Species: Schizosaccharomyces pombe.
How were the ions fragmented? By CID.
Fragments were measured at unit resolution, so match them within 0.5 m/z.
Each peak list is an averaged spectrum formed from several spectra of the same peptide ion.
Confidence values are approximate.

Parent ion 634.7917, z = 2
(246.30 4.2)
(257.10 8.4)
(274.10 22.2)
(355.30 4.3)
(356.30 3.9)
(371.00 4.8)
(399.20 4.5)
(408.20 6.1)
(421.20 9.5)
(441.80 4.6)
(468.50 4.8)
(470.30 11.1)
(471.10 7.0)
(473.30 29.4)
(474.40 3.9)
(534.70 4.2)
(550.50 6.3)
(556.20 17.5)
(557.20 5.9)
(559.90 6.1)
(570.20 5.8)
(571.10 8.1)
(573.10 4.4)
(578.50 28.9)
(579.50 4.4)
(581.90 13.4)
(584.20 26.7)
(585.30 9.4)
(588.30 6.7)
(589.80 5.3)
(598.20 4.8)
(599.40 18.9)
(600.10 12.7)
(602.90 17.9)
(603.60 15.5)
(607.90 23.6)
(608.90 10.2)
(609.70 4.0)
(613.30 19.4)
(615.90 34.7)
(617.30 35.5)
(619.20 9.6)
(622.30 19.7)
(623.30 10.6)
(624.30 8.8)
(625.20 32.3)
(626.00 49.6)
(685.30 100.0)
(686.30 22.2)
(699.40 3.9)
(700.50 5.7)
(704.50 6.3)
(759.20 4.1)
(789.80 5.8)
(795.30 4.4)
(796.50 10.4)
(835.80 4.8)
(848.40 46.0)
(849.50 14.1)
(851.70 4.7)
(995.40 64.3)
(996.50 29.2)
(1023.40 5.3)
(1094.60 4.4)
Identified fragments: y7 at 685.30; y9 at 995.40; prec-H2O^2+ at 626.00; y8 at 848.40; y5 at 473.30; y9 isotope at 996.50; y10^2+ at 578.50; b4 at 584.20; b2 at 274.10; y7 isotope at 686.30; a4 at 556.20; y8 isotope at 849.50; b3 at 421.20; b4 isotope at 585.30; b2-NH3 at 257.10; y6 at 588.30; y6-H2O at 570.20; b9 at 1023.40; y4-NH3 at 399.20; y5 isotope at 474.40
Leading candidate: LC[Carbamidomethyl]M[Oxidation]YPDGGIAR
Match confidence: confident
PTMs: carbamidomethylation on C2 and oxidation on M3
Elemental formula: C53H85N15O17S2
Share of listed intensity explained: 53%
Cleavages seen: 7 of 10
Species: Schizosaccharomyces pombe